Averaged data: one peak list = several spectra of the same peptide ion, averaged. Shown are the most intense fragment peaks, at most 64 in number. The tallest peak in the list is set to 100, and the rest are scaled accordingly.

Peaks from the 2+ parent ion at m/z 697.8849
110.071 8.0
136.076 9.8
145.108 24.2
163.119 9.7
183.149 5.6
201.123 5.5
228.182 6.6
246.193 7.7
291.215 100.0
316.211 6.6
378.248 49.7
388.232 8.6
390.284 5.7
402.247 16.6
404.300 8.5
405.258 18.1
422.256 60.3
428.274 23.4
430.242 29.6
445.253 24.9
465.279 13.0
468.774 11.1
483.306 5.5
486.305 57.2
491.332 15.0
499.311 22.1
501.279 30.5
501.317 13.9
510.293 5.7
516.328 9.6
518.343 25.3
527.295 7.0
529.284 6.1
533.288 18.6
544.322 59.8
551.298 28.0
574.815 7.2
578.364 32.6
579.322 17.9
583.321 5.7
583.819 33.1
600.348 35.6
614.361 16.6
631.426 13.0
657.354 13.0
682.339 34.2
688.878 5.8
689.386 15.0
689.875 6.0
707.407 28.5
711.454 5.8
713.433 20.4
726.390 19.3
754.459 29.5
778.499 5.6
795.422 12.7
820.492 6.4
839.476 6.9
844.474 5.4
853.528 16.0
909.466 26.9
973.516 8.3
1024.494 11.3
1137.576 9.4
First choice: [iTRAQ4plex]-ILDNLMEMK[iTRAQ4plex]
How sure: near certain, 99%
Could also be: none found
Monoisotopic mass: 1393.7553 Da; Share of listed intensity explained: 38%
Explained peaks:
110.071 8.0 ?
136.076 9.8 ?
145.108 24.2 whole tag
163.119 9.7 ?
183.149 5.6 ?
201.123 5.5 ?
228.182 6.6 ?
246.193 7.7 ?
291.215 100.0 y1
316.211 6.6 ?
378.248 49.7 ?
388.232 8.6 ?
390.284 5.7 ?
402.247 16.6 ?
404.300 8.5 ?
405.258 18.1 ?
422.256 60.3 y2
428.274 23.4 ?
430.242 29.6 ?
445.253 24.9 ?
465.279 13.0 ?
468.774 11.1 ?
483.306 5.5 ?
486.305 57.2 b3
491.332 15.0 ?
499.311 22.1 ?
501.279 30.5 ?
501.317 13.9 ?
510.293 5.7 ?
516.328 9.6 ?
518.343 25.3 ?
527.295 7.0 ?
529.284 6.1 ?
533.288 18.6 y3-18
544.322 59.8 ?
551.298 28.0 y3
574.815 7.2 ?
578.364 32.6 ?
579.322 17.9 ?
583.321 5.7 b4-17
583.819 33.1 ?
600.348 35.6 b4
614.361 16.6 ?
631.426 13.0 ?
657.354 13.0 ?
682.339 34.2 y4
688.878 5.8 precursor-18^2
689.386 15.0 ?
689.875 6.0 ?
707.407 28.5 ?
711.454 5.8 ?
713.433 20.4 b5
726.390 19.3 ?
754.459 29.5 ?
778.499 5.6 ?
795.422 12.7 y5
820.492 6.4 ?
839.476 6.9 ?
844.474 5.4 b6
853.528 16.0 ?
909.466 26.9 y6
973.516 8.3 b7
1024.494 11.3 y7
1137.576 9.4 y8

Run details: Species sampled: Plasmodium falciparum. Spectra were acquired by HCD fragmentation.